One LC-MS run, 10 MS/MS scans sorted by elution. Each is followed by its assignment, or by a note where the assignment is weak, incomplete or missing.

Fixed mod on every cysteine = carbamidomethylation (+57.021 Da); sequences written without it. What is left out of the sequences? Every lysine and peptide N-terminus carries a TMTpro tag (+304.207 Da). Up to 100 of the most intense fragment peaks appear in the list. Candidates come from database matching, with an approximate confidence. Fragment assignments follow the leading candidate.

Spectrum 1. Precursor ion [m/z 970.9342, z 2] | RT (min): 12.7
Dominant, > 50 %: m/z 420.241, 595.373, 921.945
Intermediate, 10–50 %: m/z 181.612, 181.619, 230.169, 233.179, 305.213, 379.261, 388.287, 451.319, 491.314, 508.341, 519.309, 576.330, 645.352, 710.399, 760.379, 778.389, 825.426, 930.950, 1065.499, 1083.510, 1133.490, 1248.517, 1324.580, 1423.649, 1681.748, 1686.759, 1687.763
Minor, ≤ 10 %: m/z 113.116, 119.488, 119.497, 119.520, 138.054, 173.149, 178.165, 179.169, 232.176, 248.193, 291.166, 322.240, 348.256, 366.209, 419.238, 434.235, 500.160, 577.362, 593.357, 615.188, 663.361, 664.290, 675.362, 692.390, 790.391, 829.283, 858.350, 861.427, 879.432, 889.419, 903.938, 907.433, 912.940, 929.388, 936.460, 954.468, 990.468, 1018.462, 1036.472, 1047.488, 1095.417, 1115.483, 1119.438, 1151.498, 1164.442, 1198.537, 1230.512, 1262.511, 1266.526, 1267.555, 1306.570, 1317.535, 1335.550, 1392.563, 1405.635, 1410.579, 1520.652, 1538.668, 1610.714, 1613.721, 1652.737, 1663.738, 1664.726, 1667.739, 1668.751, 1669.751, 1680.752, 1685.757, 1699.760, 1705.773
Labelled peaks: y1 +K 451.319, y2 +G 508.341, y3 +S 595.373, y4 +D 710.399, y5 +D 825.426, y6 +E 954.468, y7 +E 1083.510, y8 +D 1198.537, b1 +D 420.241, b2 +V 519.309, b3 +G 576.330, b5 +S[+79.9663]D 858.350, y3-H2O 577.362, y4-H2O 692.390, y6-H2O 936.460, y7-H2O 1065.499, y9-H3PO4 1267.555, y10-H3PO4 1324.580, y11-H3PO4 1423.649, b4-H3PO4 645.352, b5-H3PO4 760.379, b6-H3PO4 889.419, b7-H3PO4 1018.462, b8-H3PO4 1133.490, b9-H3PO4 1248.517, b10-H3PO4 1335.550, b11-H3PO4 1392.563, a2 491.314, p-H3PO4^2+ 921.945, intact tag 305.213
Leading candidate: DVGS[+79.9663]DEEDDSGK
Match probability: 99%
Close rivals: nothing close
PTMs: phosphorylation on S4 | Formula: C63[13C]14H124N15[15N]4O36P | Theoretical neutral mass: 1939.8545 Da | Bonds covered: 11 of 11 | Termini: one end was not made by the enzyme

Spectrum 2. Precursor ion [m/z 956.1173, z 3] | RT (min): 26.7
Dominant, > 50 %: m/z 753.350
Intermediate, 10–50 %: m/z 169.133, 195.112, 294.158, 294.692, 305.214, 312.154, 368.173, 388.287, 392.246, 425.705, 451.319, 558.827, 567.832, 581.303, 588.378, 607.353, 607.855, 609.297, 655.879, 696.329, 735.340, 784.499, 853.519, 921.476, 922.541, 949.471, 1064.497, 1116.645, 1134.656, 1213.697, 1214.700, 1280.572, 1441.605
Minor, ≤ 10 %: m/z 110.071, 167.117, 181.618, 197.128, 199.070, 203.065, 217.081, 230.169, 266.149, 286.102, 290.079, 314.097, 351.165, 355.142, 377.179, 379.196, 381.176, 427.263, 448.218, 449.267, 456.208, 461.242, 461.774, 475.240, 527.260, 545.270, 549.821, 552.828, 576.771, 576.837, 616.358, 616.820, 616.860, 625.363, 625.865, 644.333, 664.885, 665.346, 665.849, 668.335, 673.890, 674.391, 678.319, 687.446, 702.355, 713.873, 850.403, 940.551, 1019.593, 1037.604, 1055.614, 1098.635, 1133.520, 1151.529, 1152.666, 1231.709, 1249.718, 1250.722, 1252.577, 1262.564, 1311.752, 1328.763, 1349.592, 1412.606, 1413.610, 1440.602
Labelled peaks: y1 +K 451.319, y2 +H 588.378, y2^2+ 294.692, y3 +V 687.446, y4 +P 784.499, y8^2+ 616.820, y9^2+ +P 665.346, y10^2+ +P 713.873, b1 +S 392.246, b2 +G 449.267, b3 +C 609.297, b4 +S 696.329, b5 +G 753.350, b6 +P 850.403, b7 +V 949.471, b8 +D 1064.497, b9 +S 1151.529, b10 +E 1280.572, b11 +C 1440.602, y5-H3PO4 853.519, y5-H3PO4^2+ 427.263, y6-H3PO4 940.551, y7-H3PO4 1037.604, y8-H3PO4 1134.656, y8-H3PO4^2+ 567.832, y9-H3PO4 1231.709, y9-H3PO4^2+ 616.358, y10-H3PO4 1328.763, y10-H3PO4^2+ 664.885, b4-H2O 678.319, b5-H2O 735.340, b9-H2O 1133.520, b10-H2O 1262.564, a3 581.303, a4 668.335, a7 921.476, a10 1252.577, a11 1412.606, internal PP-CO 167.117, internal PV-CO 169.133, internal PP 195.112, internal PV 197.128, internal SE-H2O 199.070, internal DS 203.065, internal SE 217.081, internal EC 290.079, internal PVD 312.154, internal CPP 355.142, internal PPPS 379.196, imm(H) 110.071, intact tag 305.214, y9-H3PO4^2+ 13C 616.860, y9^2+ 13C 665.849, a11 13C 1413.610, b11 13C 1441.605
Leading candidate: SGCSGPVDSECPPPPSS[+79.9663]PVHK
Match probability: 99%
Close rivals: nothing close
PTMs: phosphorylation on S17 | Formula: C106[13C]14H191N28[15N]4O42PS2 | Theoretical neutral mass: 2865.3324 Da | Bonds covered: 17 of 20 | Protein's organism: Homo sapiens | Termini: one end was not made by the enzyme

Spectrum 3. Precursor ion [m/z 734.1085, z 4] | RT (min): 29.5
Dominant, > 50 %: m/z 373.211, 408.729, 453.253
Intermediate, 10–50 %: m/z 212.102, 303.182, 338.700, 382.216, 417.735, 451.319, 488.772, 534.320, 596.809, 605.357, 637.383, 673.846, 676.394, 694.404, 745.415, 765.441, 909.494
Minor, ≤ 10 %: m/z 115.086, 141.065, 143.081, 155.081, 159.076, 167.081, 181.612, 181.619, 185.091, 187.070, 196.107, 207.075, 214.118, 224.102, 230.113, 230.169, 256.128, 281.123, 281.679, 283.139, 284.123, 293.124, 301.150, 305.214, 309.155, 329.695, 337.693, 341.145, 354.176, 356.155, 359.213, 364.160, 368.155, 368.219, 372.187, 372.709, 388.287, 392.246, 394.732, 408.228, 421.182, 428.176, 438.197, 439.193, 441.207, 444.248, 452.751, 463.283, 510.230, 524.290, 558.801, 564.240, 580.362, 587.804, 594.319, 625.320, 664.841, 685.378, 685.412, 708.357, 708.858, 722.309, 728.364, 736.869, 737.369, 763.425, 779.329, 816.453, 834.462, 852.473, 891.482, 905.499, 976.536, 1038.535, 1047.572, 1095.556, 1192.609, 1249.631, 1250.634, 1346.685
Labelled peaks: y1 +K 451.319, y2 +E 580.362, y3 +G 637.383, y4 +G 694.404, y5 +A 765.441, y6 +S 852.473, y7 +G 909.494, y8 +E 1038.535, y9 +G 1095.556, y10 +P 1192.609, y10^2+ 596.809, y11 +G 1249.631, y11^2+ 625.320, y12 +P 1346.685, y12^2+ 673.846, b1 +S 392.246, b2 +A 463.283, b3 +A 534.320, b4 +A 605.357, b5 +A 676.394, b6 +S 763.425, b7 +A 834.462, b8 +A 905.499, b9 +A 976.536, b10 +A 1047.572, y2-H2O^2+ 281.679, y4-H2O^2+ 338.700, y6-H2O^2+ 417.735, y7-H2O 891.482, y10-H2O^2+ 587.804, y12-H2O^2+ 664.841, y13-H2O^2+ 708.357, y14-H2O^2+ 736.869, b6-H2O 745.415, b7-H2O 816.453, internal AA-CO 115.086, internal AS-H2O 141.065, internal AA 143.081, internal PG 155.081, internal AS 159.076, internal SP-H2O 167.081, internal SP 185.091, internal GE 187.070, internal GPG 212.102, internal AAA 214.118, internal AAS 230.113, internal PGE 284.123, internal AAAS 301.150, internal PGPG 309.155, internal GPGE 341.145, internal PGEGS 428.176, internal PGPGE 438.197, intact tag 305.214, y13-H2O^2+ 13C 708.858, y14-H2O^2+ 13C 737.369, y11 13C 1250.634
Leading candidate: SAAAASAAAAS[+79.9663]AASGSPGPGEGSAGGEK
Match probability: 60%
Close rivals: SAAAASAAAASAASGS[+79.9663]PGPGEGSAGGEK (35%)
These differ only in where the modification sits.
Protein's organism: Homo sapiens

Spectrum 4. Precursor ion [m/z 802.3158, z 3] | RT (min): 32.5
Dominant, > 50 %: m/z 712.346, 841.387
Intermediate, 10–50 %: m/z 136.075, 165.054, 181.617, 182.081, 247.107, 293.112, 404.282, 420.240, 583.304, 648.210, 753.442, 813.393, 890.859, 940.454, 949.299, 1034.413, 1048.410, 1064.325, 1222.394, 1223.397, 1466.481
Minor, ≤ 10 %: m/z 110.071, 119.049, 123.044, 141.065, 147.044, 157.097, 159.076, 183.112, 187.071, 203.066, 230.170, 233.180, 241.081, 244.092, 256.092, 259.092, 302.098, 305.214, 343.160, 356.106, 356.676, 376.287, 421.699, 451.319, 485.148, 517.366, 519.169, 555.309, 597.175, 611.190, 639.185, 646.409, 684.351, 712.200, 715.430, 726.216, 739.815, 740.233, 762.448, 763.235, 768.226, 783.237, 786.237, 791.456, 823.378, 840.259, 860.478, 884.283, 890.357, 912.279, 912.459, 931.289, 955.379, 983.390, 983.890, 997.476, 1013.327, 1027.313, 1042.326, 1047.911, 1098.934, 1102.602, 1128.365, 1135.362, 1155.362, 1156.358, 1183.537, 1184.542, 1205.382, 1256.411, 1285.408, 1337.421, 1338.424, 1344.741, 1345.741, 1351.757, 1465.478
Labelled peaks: none made
Leading candidate: no confident match

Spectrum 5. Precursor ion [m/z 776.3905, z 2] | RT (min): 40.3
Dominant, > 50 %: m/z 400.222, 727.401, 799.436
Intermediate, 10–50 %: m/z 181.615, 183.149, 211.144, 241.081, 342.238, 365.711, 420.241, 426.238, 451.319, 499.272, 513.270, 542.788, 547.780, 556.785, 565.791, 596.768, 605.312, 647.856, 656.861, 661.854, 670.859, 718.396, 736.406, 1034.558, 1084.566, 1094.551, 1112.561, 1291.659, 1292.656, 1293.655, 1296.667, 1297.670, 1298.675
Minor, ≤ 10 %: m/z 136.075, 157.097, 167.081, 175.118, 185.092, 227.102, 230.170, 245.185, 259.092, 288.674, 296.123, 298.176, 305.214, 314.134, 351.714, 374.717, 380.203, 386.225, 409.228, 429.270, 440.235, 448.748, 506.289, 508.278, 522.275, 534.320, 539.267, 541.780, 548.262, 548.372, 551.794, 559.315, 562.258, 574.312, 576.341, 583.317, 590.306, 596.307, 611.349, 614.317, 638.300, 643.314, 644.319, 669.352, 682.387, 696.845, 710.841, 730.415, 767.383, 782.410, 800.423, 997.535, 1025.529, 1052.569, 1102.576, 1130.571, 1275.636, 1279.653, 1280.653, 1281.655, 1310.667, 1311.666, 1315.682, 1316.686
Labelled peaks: y2 +LL 245.185, y3 +P 342.238, y4 +S 429.270, b1 +D 420.241, b2 +R 576.341, b4 +PG 730.415, b7^2+ +S[+79.9663]PE 562.258, b10^2+ +SPL 710.841, y10-H3PO4 1034.558, b2-NH3 559.315, b5-H3PO4 799.436, b5-H3PO4^2+ 400.222, b6-H3PO4^2+ 448.748, b7-H3PO4 1025.529, b7-H3PO4^2+ 513.270, b8-H3PO4 1112.561, b8-H3PO4^2+ 556.785, b8-H2O^2+ 596.768, b9-H3PO4^2+ 605.312, b10-H3PO4^2+ 661.854, p-H3PO4^2+ 727.401, p-H2O^2+ 767.383, internal PES-H2O 296.123, internal SPL 298.176, internal PES 314.134, intact tag 305.214
Leading candidate: DRPGS[+79.9663]PESPLL
Match probability: 99%
Close rivals: nothing close
PTMs: phosphorylation on S5 | Formula: C58[13C]7H108N15[15N]2O24P | Theoretical neutral mass: 1550.7666 Da | Bonds covered: 7 of 10 | Protein's organism: Homo sapiens | Termini: one end was not made by the enzyme

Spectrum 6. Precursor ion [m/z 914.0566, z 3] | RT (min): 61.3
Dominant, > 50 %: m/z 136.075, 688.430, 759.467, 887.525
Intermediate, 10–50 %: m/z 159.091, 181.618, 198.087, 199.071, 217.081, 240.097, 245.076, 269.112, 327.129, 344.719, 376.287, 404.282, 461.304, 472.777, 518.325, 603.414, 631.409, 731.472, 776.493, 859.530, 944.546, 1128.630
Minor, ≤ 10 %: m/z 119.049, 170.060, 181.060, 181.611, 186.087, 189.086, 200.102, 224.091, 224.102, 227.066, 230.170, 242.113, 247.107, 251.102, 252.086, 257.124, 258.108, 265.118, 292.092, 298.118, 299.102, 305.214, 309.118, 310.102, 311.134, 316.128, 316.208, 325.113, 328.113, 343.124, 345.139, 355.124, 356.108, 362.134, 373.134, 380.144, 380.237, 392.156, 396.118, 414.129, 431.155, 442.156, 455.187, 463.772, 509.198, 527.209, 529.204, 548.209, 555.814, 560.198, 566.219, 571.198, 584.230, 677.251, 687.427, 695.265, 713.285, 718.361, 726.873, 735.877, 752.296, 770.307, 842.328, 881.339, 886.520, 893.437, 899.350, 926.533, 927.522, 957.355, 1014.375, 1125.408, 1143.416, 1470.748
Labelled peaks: y2 +YS 269.112, b1 +V 404.282, b2 +G 461.304, b3 +G 518.325, b4 +L 631.409, b5 +G 688.430, b6 +A 759.467, b7 +Q 887.525, b8 +G 944.546, b10 +PS 1128.630, y2-H2O 251.102, y3-H2O 380.144, b8-H2O 926.533, b8-NH3 927.522, b14-H3PO4 1470.748, a1 376.287, a4 603.414, a6 731.472, a7 859.530, internal QG 186.087, internal SE-CO 189.086, internal SE-H2O 199.071, internal AQ 200.102, internal SE 217.081, internal GPS-H2O 224.102, internal ED-H2O 227.066, internal EQ-H2O 240.097, internal GPS 242.113, internal ED 245.076, internal GAQ 257.124, internal EQ 258.108, internal EW-H2O 298.118, internal EW 316.128, internal EQS-H2O 327.129, internal EQS 345.139, internal DEQ-H2O 355.124, internal DEQ 373.134, internal WED 431.155, internal EWED 560.198, imm(Y) 136.075, imm(W) 159.091, intact tag 305.214
Leading candidate: VGGLGAQGPSGS[+79.9663]SEWEDEQSEYS
Match probability: 45%
Close rivals: VGGLGAQGPSGSS[+79.9663]EWEDEQSEYS (30%); VGGLGAQGPS[+79.9663]GSSEWEDEQSEYS (15%)
These differ only in where the modification sits.
Protein's organism: Homo sapiens

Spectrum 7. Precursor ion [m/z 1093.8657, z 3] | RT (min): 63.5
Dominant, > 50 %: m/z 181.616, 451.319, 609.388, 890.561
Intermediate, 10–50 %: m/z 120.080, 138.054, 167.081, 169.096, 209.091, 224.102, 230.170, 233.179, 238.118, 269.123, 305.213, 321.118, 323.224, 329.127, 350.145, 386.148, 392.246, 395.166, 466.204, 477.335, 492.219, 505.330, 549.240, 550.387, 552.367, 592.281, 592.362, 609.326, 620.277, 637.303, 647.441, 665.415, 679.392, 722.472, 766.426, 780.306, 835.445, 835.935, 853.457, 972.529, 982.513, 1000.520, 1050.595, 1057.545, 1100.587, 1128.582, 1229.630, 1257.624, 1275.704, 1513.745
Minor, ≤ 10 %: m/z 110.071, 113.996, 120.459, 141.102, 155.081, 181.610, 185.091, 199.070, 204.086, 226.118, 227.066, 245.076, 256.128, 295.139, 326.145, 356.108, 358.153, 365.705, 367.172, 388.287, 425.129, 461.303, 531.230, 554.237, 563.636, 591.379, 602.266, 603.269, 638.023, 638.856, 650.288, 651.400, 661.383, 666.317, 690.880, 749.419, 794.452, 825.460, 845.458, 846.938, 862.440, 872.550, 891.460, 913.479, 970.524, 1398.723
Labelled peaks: y1 +K 451.319, y2 +T 552.367, y3 +G 609.388, y4 +L 722.472, y6 +PA 890.561, y7 +C 1050.595, y10 +PGA 1275.704, b1 +S 392.246, b2 +I 505.330, b3 +S 592.362, b4 +S 679.392, b5 +S 766.426, b6 +S 853.457, b7 +F 1000.520, b8 +G 1057.545, b9 +A 1128.582, b10 +E 1257.624, y3-H2O 591.379, y6-H2O 872.550, b4-H2O 661.383, b6-H2O 835.445, b7-H2O 982.513, a2 477.335, a4 651.400, a6 825.460, a7 972.529, a9 1100.587, a10 1229.630, internal AP-CO 141.102, internal PG 155.081, internal SP-H2O 167.081, internal AP 169.096, internal SP 185.091, internal APG 226.118, internal PGGG 269.123, internal PGGGG 326.145, internal ACP 329.127, internal PGAC 386.148, internal PGACPA 554.237, imm(F) 120.080, intact tag 305.213
Leading candidate: SISSSSFGAEPS[+79.9663]APGGGGSPGACPALGTK
Match probability: 60%
Close rivals: SISSSSFGAEPSAPGGGGS[+79.9663]PGACPALGTK (40%)
These differ only in where the modification sits.
Protein's organism: Homo sapiens

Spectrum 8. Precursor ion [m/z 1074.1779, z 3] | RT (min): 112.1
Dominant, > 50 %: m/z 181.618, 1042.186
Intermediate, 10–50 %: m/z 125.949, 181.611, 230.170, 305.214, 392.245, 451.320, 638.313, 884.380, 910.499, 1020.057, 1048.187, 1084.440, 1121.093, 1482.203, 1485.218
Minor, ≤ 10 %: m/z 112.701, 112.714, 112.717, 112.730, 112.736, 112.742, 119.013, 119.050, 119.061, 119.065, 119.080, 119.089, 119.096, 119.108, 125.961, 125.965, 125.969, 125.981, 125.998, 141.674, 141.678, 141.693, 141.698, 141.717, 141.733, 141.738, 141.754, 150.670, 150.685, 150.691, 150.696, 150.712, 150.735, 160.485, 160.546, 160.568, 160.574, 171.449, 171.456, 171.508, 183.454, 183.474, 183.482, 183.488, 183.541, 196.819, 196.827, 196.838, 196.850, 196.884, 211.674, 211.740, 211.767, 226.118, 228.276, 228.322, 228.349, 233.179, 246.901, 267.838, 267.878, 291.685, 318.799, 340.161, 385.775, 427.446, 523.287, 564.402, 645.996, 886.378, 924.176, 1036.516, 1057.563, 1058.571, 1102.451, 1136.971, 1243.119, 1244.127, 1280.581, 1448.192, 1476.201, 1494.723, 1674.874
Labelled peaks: y1 +K 451.320, y2 +L 564.402, y5 +GCE 910.499, y6 +F 1057.563, y14^2+ 1020.057, b1 +S 392.245, b2 +M 523.287, b3 +D 638.313, b5 +MD 884.380, y18-H3PO4^2+ 1243.119, b7-H3PO4 1084.440, intact tag 305.214, y6 13C 1058.571
Leading candidate: SMDMDMS[+79.9663]PLRPQNYLFGCELK
Match probability: 90%
Close rivals: nothing close
PTMs: phosphorylation on S7 | Formula: C124[13C]14H221N30[15N]4O43PS4 | Theoretical neutral mass: 3219.5123 Da | Bonds covered: 9 of 20 | Protein's organism: Homo sapiens | Termini: one end was not made by the enzyme

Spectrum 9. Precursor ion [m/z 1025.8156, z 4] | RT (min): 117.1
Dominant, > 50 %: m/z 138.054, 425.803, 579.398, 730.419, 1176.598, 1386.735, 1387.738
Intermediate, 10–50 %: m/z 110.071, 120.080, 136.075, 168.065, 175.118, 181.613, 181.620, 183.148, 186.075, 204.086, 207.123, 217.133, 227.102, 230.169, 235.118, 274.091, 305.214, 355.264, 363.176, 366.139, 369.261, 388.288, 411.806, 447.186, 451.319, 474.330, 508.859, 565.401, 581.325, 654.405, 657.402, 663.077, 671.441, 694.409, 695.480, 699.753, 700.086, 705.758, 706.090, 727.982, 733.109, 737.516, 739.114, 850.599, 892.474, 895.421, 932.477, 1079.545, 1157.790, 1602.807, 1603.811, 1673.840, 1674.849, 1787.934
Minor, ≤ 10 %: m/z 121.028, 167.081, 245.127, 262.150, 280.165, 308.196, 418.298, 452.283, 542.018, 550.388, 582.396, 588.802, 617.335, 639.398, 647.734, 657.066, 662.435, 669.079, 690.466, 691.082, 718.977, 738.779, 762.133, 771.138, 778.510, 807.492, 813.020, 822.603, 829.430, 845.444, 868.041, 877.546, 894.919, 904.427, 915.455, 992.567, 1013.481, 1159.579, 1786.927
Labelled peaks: y1 +R 175.118, y2 +S 262.150, y5 +QQV 617.335, y6 +L 730.419, y7 +D 845.444, y8 +S 932.477, y9 +F 1079.545, y10 +P 1176.598, y10^2+ 588.802, y12 +PI 1386.735, y14 +SE 1602.807, y15 +A 1673.840, y16 +L 1786.927, b1 +K 737.516, b1^2+ 369.261, b2 +L 850.599, b2^2+ 425.803, b3^2+ +P 474.330, b5 +PL 1157.790, b5^2+ 579.398, b7^2+ +PS 671.441, b8^2+ +L 727.982, b9^2+ +T 778.510, y8-NH3 915.455, y10-NH3 1159.579, b7-H2O^2+ 662.435, b8-H2O^2+ 718.977, b10-H3PO4^2+ 813.020, a2 822.603, internal PH-CO 207.123, internal PF-CO 217.133, internal EP 227.102, internal PH 235.118, internal PF 245.127, internal LPP 308.196, internal QPH 363.176, internal PFSD 447.186, imm(H) 110.071, imm(F) 120.080, intact tag 305.214, y12 13C 1387.738, y14 13C 1603.811, y15 13C 1674.849, y16 13C 1787.934
Leading candidate: KLPPLPSLTS[+79.9663]QPHQVLASEPIPFSDLQQVSR at M+2
Match probability: 65%
Close rivals: KLPPLPS[+79.9663]LTSQPHQVLASEPIPFSDLQQVSR at M+2 (15%); KLPPLPSLT[+79.9663]SQPHQVLASEPIPFSDLQQVSR at M+2 (15%)
These differ only in where the modification sits.
Protein's organism: Homo sapiens

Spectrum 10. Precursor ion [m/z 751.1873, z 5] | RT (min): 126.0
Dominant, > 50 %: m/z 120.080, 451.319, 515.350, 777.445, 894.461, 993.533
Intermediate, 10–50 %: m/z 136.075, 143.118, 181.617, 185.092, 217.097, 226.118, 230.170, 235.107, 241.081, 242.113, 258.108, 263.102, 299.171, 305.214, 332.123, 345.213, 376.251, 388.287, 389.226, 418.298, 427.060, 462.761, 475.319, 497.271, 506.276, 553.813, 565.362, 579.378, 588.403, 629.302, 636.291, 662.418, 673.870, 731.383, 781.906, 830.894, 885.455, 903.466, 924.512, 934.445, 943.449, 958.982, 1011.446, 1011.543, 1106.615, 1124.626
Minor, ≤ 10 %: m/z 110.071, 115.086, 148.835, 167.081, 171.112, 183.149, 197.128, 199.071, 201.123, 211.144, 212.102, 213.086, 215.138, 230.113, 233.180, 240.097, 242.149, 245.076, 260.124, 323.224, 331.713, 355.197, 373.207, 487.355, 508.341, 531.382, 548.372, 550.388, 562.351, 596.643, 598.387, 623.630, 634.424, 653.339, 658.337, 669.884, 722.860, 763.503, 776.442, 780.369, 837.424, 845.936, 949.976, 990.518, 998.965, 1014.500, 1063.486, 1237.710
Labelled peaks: y1 +K 451.319, y2 +Q 579.378, y8^2+ 658.337, y9^2+ +E 722.860, y10^2+ +D 780.369, y11^2+ +T 830.894, y13^2+ +PQ 943.449, y13^3+ 629.302, b2 +PL 515.350, b3 +F 662.418, b4 +D 777.445, b5 +F 924.512, b6 +S 1011.543, b7 +L 1124.626, b8 +I 1237.710, y2-NH3 562.351, y3-H2O^2+ 331.713, y9-H3PO4^2+ 673.870, y10-H3PO4^2+ 731.383, y11-H3PO4^2+ 781.906, y12-H3PO4^2+ 845.936, y13-H3PO4^2+ 894.461, y13-H2O^2+ 934.445, y14-H3PO4^2+ 958.982, y14-H2O^2+ 998.965, y15-NH3^2+ 1063.486, b6-H2O 993.533, b7-H2O 1106.615, a2 487.355, a3 634.424, internal GI-CO 143.118, internal GI 171.112, internal IT-H2O 197.128, internal SL 201.123, internal QT-H2O 212.102, internal IT 215.138, internal FS-H2O 217.097, internal PQ 226.118, internal QT 230.113, internal FS 235.107, internal QE-H2O 240.097, internal TTG-H2O 242.113, internal IQ 242.149, internal DE 245.076, internal QE 258.108, internal TTG 260.124, internal FD 263.102, internal GIQ 299.171, internal ITTG 373.207, imm(F) 120.080, intact tag 305.214
Leading candidate: PLFDFSLITTGIQEPQTDETRNS[+79.9663]PTQK
Match probability: 60%
Close rivals: PLFDFSLITTGIQEPQTDETRNSPT[+79.9663]QK (25%); PLFDFSLITTGIQEPQTDET[+79.9663]RNSPTQK (10%)
These differ only in where the modification sits.
Protein's organism: Homo sapiens

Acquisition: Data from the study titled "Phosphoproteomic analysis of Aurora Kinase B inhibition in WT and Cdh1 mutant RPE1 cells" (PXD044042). In terms of species, the sample is from Homo sapiens. The peptides result from digestion with trypsin. MS/MS on Orbitrap Eclipse, fragmentation by HCD.